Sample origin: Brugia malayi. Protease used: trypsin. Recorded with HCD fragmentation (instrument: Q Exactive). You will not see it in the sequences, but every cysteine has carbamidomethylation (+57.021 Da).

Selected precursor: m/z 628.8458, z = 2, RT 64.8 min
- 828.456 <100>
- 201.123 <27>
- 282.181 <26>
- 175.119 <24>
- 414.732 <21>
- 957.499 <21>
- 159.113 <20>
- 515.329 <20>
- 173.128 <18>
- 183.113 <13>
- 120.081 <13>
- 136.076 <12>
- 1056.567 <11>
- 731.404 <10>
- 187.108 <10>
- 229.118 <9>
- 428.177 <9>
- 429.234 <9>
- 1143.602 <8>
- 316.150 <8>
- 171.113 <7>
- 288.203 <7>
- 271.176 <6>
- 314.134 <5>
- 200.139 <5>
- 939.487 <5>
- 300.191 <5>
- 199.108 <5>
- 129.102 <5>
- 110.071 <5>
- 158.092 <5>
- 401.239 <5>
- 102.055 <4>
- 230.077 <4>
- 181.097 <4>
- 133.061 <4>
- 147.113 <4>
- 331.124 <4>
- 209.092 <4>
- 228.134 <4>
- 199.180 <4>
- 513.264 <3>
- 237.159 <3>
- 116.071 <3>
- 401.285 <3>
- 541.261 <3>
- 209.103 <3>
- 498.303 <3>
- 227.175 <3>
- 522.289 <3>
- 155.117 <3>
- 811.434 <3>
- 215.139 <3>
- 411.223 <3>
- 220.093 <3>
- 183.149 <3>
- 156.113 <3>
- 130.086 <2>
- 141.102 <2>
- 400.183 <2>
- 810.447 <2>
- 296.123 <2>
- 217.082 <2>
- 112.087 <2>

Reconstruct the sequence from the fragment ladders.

Neutral precursor mass: 1255.677 Da, from m/z 628.8458 at charge 2+.

The y ions, taken from the C-terminus, build up from water plus a proton (19.018):
y1 175.119: +156.101 = R
y2 288.203: +113.084 = L/I
y3 401.285: +113.082 = L/I
y4 515.329: +114.044 = N
y6 731.404: +216.075 = tentatively D + T, or E + S, order unknown
y7 828.456: +97.052 = P
y8 957.499: +129.043 = E
y9 1056.567: +99.068 = V
y10 1143.602: +87.035 = S
The whole peptide (MH+) lies 113.08 above the last y ion, matching L/I

b series, N-terminal residue first, counted from a proton (1.007):
b2 201.123: +200.116 = tentatively L/I + S, or T + V, order unknown
b3 300.191: +99.068 = V
b4 429.234: +129.043 = E

So far the sequence reads LSVEP<gap 216.075>NLLR, with masses in place of the unread parts. L stands for leucine or isoleucine, which have the same mass.

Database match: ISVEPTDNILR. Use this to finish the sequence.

TD weighs 216.075, for the gap of 216.075.
The peptide's calculated mass is 1255.677 Da.

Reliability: 99%
Annotation:
- 102.055: imm(E)
- 112.087: imm(R-NH3)
- 158.092: y1-NH3
- 159.113: int SV-CO
- 171.113: int PT-CO
- 173.128: a2
- 175.119: y1
- 181.097: int PT-H2O
- 183.113: b2-H2O
- 187.108: int SV
- 199.108: int PT
- 199.180: int IL-CO
- 200.139: int NI-CO
- 201.123: b2
- 217.082: int TD
- 227.175: int IL
- 228.134: int NI
- 229.118: int VE
- 230.077: int DN
- 271.176: y2-NH3
- 282.181: b3-H2O
- 288.203: y2
- 296.123: int PTD-H2O
- 300.191: b3
- 314.134: int PTD
- 316.150: int SVE
- 331.124: int TDN
- 401.239: a4
- 401.285: y3
- 411.223: b4-H2O
- 414.732: y7++
- 428.177: int PTDN
- 429.234: b4
- 498.303: y4-NH3
- 515.329: y4
- 541.261: int PTDNI
- 731.404: y6
- 810.447: y7-H2O
- 811.434: y7-NH3
- 828.456: y7
- 939.487: y8-H2O
- 957.499: y8
- 1056.567: y9
- 1143.602: y10